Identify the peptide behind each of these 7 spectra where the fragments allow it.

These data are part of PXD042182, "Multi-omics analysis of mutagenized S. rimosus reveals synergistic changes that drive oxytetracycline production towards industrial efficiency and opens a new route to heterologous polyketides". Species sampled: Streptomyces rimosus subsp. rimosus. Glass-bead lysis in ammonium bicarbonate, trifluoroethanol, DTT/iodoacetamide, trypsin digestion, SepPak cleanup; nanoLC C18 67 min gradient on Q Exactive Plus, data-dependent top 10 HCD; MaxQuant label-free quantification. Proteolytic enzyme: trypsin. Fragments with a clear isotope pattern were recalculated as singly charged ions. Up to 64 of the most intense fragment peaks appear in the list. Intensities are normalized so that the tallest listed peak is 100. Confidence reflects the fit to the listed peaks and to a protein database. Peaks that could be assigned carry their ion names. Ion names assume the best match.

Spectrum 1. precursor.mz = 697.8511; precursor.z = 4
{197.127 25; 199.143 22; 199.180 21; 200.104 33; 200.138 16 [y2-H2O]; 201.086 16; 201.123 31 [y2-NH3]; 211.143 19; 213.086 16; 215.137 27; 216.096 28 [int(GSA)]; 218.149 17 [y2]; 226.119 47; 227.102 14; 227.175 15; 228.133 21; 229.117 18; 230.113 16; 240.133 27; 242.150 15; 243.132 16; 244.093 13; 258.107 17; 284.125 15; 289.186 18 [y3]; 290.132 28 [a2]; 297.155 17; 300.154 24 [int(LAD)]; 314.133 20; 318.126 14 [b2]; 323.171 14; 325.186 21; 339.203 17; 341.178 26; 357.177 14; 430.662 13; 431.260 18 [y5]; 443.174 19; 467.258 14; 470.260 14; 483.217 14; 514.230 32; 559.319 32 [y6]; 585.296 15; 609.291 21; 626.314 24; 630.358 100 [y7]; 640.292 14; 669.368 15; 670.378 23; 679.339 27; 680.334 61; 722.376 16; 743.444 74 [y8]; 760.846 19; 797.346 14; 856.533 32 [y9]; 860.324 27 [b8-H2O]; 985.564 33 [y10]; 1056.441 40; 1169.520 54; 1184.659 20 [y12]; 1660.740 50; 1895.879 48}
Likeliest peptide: MWDGSAETLADNLSIAQELLAQAAAAK [0.90]
Monoisotopic mass: 2787.3749 Da | Protein: Fructose-bisphosphate aldolase (fba2, A0ABY3Z4Z8) | Peptide ends: one end was not made by the enzyme

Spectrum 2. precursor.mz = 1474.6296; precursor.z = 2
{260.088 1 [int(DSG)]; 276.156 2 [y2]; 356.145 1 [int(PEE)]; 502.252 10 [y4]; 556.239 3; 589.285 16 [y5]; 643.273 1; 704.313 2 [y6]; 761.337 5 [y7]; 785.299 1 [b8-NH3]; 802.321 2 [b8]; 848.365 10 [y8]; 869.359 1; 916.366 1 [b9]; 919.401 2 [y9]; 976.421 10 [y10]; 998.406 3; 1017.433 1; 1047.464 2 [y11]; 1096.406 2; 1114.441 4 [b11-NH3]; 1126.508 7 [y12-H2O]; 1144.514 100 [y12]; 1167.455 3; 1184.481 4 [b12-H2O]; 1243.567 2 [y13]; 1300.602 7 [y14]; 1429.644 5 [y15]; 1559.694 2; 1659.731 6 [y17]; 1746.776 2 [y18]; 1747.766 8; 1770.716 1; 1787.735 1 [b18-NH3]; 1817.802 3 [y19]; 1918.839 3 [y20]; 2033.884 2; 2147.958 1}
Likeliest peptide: ADSGDLNENNTASTEEGVPAGASGDSPEEK [0.99]
Monoisotopic mass: 2947.2439 Da | Protein: DNA gyrase subunit B (gyrBR2, A0ABY3Z3I6) | Peptide ends: one end was not made by the enzyme

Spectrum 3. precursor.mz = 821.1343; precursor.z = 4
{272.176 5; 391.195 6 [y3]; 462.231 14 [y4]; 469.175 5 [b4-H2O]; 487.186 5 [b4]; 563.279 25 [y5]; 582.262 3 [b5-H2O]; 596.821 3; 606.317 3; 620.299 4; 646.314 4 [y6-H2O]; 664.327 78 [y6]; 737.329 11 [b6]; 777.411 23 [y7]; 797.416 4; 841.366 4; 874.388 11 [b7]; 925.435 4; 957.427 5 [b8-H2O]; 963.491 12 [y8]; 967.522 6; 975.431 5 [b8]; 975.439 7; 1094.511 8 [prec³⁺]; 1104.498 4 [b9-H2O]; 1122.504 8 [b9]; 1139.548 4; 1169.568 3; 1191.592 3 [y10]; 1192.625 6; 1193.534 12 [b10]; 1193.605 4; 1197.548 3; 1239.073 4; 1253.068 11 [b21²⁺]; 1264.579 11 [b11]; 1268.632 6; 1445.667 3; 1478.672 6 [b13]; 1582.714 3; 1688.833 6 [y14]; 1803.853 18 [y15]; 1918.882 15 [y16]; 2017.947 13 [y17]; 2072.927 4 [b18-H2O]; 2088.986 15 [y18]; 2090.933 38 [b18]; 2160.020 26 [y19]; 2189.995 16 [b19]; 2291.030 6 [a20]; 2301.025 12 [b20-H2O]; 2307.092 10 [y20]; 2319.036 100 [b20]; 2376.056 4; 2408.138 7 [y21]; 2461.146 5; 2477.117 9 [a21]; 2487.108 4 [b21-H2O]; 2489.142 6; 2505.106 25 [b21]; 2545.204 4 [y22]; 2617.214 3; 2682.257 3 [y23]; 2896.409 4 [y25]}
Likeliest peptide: C[Pyro-carbamidomethyl]ELTLHHTFAAVDDRPEDVEWITTATDR [0.70]

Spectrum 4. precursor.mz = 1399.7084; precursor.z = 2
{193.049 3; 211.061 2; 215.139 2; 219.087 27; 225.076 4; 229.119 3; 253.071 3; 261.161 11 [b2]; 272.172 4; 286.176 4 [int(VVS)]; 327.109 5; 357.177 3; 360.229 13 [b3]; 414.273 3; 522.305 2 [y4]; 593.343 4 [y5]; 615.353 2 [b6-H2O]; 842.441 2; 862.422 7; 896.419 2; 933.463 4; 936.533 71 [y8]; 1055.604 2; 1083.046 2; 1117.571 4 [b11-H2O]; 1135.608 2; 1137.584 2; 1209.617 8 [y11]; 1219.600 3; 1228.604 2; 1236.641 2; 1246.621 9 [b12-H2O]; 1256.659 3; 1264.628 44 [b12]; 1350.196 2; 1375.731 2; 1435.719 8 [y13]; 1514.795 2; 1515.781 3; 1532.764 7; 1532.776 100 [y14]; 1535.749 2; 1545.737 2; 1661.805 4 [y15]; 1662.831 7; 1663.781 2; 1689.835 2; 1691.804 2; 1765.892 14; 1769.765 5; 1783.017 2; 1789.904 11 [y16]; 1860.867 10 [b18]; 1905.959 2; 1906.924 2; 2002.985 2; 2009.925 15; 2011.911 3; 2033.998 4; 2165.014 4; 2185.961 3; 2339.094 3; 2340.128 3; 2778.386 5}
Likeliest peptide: FLVVSSMGADKEPPEGTDPVFAAYLR via the M+2 peak [0.90]
Monoisotopic mass: 2795.3840 Da | Protein: Sugar epimerase YhfK (yhfK, A0ABY3Z3Z5)

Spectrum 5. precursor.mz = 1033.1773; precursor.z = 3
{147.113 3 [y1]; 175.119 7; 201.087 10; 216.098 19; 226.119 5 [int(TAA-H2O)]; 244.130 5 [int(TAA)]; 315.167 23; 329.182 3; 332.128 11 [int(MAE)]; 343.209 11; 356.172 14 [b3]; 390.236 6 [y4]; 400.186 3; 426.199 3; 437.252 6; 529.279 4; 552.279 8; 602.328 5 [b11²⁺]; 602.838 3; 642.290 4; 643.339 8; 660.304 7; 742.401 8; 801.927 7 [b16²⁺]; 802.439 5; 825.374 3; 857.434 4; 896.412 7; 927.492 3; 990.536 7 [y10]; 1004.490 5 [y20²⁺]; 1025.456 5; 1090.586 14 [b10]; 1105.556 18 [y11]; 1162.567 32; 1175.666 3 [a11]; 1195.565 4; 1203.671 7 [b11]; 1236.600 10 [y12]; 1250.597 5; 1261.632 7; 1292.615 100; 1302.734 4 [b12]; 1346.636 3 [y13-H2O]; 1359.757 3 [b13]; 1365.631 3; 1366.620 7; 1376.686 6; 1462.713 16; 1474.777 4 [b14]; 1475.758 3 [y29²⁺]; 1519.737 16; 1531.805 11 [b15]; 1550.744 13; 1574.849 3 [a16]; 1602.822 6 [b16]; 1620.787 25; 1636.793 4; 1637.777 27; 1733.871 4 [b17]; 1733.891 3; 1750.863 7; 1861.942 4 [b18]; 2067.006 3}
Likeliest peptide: FAHPERPALAIVGDGAMQMN[Deamidated]GMAELVTAAK [0.98]
Monoisotopic mass: 3096.5195 Da | Protein: Thiamine pyrophosphate-containing protein YdaP (ydaP, A0ABY3YWH3)

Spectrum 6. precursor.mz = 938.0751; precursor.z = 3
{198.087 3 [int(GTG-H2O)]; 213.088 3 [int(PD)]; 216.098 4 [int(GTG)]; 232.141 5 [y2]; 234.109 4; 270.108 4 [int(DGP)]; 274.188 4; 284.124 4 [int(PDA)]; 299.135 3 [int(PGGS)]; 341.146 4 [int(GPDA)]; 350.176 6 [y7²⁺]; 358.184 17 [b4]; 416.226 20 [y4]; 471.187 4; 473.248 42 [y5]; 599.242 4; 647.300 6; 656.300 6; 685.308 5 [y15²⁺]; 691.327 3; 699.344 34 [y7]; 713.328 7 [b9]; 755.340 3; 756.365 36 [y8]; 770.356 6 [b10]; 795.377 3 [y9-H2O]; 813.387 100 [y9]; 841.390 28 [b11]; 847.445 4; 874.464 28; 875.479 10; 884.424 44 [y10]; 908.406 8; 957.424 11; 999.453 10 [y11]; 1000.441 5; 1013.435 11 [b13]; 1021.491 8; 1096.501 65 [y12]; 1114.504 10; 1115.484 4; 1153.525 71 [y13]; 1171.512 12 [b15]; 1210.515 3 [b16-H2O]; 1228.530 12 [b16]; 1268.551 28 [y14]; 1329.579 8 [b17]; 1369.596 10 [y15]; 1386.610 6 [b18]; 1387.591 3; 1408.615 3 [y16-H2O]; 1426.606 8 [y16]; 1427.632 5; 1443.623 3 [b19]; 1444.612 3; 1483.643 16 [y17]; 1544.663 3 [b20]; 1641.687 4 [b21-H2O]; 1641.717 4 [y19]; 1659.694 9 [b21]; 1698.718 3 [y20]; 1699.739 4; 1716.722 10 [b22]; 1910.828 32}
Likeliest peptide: GGSRPGGSGGAN[Deamidated]GTGGTGGTDGPDAGGPEGPSGR [0.95]
Monoisotopic mass: 2811.2040 Da | Protein: Peptidase M48 domain-containing protein (SRIMR7_27210, A0ABY3Z8P2)

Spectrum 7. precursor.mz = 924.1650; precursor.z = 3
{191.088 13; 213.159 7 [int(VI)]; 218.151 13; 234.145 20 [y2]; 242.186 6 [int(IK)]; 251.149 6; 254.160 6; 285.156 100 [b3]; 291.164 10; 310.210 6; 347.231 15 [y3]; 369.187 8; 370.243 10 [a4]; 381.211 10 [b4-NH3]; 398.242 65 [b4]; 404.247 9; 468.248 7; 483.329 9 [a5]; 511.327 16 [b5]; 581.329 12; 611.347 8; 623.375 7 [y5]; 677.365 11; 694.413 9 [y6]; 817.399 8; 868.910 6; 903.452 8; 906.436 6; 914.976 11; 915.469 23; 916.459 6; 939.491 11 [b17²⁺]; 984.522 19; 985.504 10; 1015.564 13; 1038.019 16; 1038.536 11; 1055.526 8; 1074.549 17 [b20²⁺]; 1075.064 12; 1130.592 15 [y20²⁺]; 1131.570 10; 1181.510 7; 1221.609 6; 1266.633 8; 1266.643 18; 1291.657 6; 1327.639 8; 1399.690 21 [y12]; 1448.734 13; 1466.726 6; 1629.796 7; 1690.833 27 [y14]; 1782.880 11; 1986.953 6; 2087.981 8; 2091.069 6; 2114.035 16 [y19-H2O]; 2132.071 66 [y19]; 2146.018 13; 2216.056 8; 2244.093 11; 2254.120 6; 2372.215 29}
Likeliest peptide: GQVIIKPGSVTPH[Carbamidomethyl]TEFEAQAYILSK [0.25]; alternatively GQVIIK[Carbamidomethyl]PGSVTPHTEFEAQAYILSK [0.05]
Same sequence; the site is what is uncertain.